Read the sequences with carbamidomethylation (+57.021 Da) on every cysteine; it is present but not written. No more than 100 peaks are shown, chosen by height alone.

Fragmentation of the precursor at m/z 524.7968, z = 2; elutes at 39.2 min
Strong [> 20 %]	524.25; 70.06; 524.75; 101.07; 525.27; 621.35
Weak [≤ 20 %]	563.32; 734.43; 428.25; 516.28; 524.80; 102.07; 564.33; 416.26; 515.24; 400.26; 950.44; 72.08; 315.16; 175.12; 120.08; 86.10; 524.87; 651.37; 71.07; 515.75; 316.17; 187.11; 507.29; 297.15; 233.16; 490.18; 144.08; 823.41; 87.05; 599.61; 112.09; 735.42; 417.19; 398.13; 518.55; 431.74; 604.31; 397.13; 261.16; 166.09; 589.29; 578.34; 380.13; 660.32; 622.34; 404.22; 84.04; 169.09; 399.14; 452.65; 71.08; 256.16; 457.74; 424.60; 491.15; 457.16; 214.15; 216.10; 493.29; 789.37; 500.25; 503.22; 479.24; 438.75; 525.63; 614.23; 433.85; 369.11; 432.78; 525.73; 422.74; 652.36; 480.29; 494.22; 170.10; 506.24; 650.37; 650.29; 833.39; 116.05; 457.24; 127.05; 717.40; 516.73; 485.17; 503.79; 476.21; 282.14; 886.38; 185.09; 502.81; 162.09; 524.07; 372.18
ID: VSQIGAFK[Carbamyl]R (confidence 0.90)
Formula: C46H77N15O13
Mass error: -3.3 ppm
Intensity explained: 24%
Bonds covered: 5 of 8
Protein: DUF4352 domain-containing protein (HFX_0588, I3R253)
Location: 88-96
Peak labels: {"72.08": "Imm-V", "84.04": "Imm-Q-17", "86.10": "Imm-L/I", "101.07": "Imm-Q", "112.09": "Imm-R-17", "120.08": "Imm-F", "175.12": "y1", "187.11": "b2", "297.15": "b3-18", "315.16": "b3", "400.26": "a4", "428.25": "b4", "431.74": "y7^2", "493.29": "y3", "516.28": "parent-17^2", "604.31": "y5-17", "621.35": "y5", "622.34": "y5 iso1", "717.40": "y6-17", "734.43": "y6"}

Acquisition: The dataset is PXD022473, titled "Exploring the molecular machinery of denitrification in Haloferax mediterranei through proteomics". The origin of the sample is Haloferax mediterranei ATCC 33500. The sample: strain: R-4 (ATCC 33500); material: membrane fraction (detergent micelles); genotype: wild type; treatment: anaerobic with 50 mM nitrate (denitrifying); time: 6 days anaerobic incubation; medium: 20% salt water with 0.5% yeast extract; extract: Triton X-100 solubilised membrane proteins; method: reversed-phase peptide LC, positive ESI QTOF, Auto MS/MS. Proteins were proteolysed with trypsin. These are CID spectra.